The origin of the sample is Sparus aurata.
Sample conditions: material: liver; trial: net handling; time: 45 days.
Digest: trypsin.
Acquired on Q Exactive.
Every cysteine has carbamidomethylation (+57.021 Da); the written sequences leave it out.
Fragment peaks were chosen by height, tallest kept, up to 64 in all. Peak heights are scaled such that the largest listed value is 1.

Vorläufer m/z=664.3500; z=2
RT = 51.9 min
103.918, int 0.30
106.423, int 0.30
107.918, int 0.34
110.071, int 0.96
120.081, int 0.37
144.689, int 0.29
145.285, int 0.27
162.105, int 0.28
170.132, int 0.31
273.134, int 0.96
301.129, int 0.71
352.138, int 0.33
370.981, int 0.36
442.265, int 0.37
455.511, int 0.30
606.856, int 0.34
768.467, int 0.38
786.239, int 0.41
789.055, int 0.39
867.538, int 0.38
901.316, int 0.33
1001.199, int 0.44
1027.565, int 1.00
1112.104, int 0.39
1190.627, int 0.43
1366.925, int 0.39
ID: HYCVVLNPVAR - 90%
Modified residues: only the fixed ones
Precursor error: -0.9 ppm
Intensity explained: 43%
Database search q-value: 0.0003
Protein's organism: Sparus aurata
Stretches of unproven order: V5-R11
Peak assignments: 1027.57 y9; 273.13 a2; 110.07 immonium H; 301.13 b2; 1190.63 y10; 867.54 y8; 768.47 y7